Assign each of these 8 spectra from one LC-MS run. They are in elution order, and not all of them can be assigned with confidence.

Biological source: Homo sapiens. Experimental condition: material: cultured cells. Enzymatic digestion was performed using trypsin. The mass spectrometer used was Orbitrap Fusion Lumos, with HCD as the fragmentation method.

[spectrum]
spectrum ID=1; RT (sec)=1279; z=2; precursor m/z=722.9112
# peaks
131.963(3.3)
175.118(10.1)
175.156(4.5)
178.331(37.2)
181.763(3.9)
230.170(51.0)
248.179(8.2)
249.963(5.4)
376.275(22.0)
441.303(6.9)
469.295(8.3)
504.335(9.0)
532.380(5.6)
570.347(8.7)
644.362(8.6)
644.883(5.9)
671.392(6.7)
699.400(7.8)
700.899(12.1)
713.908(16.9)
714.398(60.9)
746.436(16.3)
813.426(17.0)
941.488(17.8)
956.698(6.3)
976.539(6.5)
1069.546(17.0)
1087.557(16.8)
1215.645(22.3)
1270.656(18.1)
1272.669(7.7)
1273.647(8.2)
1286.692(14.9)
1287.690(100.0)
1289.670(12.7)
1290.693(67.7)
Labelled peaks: 714.398 p-NH3++; 230.170 intact tag; 376.275 y1; 941.488 b9; 813.426 b7; 1069.546 b10; 713.908 p-H2O++; 504.335 y2; 570.347 b4
Candidates, best first: {"[+229.1629]-SPVGGDAAGQK[+229.1629]": "likely"}

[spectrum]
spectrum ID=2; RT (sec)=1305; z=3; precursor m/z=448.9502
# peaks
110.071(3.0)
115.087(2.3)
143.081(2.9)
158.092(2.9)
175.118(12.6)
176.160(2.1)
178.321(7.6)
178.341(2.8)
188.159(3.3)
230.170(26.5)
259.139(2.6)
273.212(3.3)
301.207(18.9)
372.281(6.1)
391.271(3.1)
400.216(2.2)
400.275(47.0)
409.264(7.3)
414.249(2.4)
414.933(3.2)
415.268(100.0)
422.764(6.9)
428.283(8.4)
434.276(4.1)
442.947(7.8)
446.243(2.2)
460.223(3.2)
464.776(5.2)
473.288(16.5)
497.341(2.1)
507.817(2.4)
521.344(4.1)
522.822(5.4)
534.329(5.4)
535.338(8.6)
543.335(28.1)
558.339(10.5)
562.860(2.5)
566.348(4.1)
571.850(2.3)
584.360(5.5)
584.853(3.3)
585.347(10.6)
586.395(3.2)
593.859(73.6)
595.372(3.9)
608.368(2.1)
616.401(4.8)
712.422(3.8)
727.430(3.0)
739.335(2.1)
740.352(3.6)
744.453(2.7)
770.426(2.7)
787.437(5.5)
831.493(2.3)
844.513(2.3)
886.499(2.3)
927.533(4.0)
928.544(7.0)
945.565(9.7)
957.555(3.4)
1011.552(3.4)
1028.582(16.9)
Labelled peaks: 400.275 b2; 230.170 intact tag; 301.207 b1; 473.288 y6++; 945.565 y6; 535.338 b6++; 442.947 p-H2O+++; 928.544 y6-NH3; 372.281 a2; 584.360 b4; 522.822 y7++; 464.776 y6-NH3++; 616.401 y3-NH3; 566.348 b4-H2O; 712.422 b5; 273.212 a1; 744.453 y4-NH3; 259.139 y2-NH3; 831.493 y5-NH3
Candidates, best first: {"[+229.1629]-AVPSQK[+229.1629]RT": "very likely"}

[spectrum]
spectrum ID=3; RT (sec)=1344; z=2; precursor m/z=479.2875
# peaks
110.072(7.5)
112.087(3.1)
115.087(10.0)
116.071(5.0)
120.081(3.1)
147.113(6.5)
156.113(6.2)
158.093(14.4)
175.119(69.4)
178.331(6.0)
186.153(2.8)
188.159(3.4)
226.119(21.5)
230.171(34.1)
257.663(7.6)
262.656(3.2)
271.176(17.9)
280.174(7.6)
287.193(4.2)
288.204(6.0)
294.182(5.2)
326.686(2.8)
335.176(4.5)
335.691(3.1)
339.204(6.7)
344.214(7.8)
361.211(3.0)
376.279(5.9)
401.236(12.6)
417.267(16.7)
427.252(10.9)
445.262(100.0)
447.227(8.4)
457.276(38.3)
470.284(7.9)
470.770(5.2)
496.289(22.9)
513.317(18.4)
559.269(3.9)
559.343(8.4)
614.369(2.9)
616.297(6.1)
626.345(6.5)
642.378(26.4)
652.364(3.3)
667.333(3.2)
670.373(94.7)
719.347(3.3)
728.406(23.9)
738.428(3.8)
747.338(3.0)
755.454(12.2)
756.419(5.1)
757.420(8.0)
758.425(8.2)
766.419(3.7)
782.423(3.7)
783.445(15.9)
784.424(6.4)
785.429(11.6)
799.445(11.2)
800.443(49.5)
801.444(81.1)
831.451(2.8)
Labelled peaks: 445.262 b3; 670.373 b5; 175.119 y1; 230.171 intact tag; 642.378 a5; 496.289 y4-NH3; 226.119 internal PQ; 513.317 y4; 271.176 y2-NH3; 417.267 a3; 158.093 y1-NH3; 427.252 b3-H2O; 470.284 p-H2O++; 344.214 b2; 339.204 internal PQI; 288.204 y2; 470.770 p-NH3++; 287.193 b1; 652.364 b5-H2O; 112.087 imm. R-NH3; 614.369 y5
Candidates, best first: {"[+229.1629]-GGTPQIR": "toss-up"}

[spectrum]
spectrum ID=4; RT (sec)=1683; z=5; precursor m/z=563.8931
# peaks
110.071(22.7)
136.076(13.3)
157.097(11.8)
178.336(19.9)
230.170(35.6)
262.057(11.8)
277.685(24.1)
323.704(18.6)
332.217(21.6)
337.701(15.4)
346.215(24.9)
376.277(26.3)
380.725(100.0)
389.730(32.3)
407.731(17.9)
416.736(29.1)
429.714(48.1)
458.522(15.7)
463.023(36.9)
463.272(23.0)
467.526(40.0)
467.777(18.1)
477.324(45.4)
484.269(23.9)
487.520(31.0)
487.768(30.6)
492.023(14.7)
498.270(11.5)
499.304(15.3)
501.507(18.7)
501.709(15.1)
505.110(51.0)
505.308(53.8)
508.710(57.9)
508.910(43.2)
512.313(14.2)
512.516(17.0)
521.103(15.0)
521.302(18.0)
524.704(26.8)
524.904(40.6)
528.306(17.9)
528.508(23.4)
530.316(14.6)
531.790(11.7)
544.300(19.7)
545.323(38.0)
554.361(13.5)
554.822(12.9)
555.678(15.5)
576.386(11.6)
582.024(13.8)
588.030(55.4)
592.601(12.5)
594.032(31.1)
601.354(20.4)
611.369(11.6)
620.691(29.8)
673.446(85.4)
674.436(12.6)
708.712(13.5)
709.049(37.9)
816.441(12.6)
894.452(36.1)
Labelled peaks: no ion series assigned
Candidates, best first: unidentified

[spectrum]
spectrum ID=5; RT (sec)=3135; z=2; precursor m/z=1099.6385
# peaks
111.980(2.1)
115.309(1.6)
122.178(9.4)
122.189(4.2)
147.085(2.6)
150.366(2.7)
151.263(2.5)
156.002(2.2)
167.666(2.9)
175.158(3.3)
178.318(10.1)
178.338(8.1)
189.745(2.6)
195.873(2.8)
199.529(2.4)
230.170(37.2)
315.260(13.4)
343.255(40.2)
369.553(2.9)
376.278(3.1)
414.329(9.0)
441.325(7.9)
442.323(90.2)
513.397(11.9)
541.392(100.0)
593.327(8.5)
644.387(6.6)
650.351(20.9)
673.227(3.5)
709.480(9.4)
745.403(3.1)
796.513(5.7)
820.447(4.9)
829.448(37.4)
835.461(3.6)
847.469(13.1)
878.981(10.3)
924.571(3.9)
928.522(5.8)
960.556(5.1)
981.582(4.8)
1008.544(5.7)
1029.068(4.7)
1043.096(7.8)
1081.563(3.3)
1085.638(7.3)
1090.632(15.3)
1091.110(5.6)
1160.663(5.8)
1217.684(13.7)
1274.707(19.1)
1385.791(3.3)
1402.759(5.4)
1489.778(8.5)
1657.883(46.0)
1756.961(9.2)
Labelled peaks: no ion series assigned
Candidates, best first: no confident match

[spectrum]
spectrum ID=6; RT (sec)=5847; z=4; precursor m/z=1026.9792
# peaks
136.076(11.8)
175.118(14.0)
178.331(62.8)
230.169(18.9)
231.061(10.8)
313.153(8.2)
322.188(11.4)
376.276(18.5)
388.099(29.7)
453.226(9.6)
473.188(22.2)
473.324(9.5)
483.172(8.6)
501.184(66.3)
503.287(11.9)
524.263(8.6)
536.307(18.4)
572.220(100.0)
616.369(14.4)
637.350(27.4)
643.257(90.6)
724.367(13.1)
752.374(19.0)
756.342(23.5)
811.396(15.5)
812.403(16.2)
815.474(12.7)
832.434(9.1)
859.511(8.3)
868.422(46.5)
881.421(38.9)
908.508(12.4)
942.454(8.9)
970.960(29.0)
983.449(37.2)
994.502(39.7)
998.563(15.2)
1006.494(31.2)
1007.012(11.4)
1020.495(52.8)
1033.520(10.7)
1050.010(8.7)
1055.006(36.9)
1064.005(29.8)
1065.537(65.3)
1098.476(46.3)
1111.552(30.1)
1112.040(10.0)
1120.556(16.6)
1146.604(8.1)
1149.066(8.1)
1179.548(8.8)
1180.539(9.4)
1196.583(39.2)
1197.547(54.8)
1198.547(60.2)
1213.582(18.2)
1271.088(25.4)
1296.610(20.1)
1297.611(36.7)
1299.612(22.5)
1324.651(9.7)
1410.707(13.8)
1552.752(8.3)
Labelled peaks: no ion series assigned
Candidates, best first: not identified

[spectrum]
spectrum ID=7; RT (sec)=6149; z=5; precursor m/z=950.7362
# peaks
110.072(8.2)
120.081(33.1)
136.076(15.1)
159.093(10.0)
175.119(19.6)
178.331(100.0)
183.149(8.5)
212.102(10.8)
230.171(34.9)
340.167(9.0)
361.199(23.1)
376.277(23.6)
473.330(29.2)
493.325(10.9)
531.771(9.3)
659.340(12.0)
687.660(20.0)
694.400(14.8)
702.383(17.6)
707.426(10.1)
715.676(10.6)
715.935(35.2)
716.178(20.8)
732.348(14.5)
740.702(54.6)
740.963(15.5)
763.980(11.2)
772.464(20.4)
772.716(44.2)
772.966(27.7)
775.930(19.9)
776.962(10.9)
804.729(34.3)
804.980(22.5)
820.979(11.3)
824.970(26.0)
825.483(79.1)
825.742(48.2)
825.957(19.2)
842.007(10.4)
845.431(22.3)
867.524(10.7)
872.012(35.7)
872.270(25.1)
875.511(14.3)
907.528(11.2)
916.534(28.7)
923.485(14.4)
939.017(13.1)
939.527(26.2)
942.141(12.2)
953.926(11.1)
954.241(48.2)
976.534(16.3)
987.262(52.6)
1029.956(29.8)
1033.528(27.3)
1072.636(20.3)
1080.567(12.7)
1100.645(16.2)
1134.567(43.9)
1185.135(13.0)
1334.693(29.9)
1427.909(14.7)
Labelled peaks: 987.262 b21+++; 954.241 b20+++; 1134.567 y9; 230.171 intact tag; 1334.693 y11; 1029.956 b22+++; 916.534 b19+++; 1033.528 y8; 361.199 y2; 804.980 b11-NH3++; 845.431 y6; 1072.636 b23+++; 175.119 y1; 732.348 y5; 659.340 y11-NH3++; 763.980 b10++; 493.325 b5++; 842.007 b12++; 707.426 b9++; 159.093 imm. W; 110.072 imm. H
Candidates, best first: {"[+229.1629]-GLLK[+229.1629]DAQTQLVGLHAK[+229.1629]QEELVQQTVSLTSTLQQDWR": "very likely"}

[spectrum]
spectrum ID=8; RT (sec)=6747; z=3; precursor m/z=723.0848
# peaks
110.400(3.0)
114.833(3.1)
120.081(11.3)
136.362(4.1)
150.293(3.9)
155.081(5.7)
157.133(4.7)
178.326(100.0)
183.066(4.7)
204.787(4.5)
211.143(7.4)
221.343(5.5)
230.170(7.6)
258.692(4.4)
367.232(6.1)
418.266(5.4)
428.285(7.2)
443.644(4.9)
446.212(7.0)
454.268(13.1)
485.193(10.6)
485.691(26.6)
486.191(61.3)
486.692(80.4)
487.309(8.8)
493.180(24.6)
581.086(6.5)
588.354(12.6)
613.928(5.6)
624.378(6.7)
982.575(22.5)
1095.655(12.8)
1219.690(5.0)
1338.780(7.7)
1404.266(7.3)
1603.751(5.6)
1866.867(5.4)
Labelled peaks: no ion series assigned
Candidates, best first: unidentified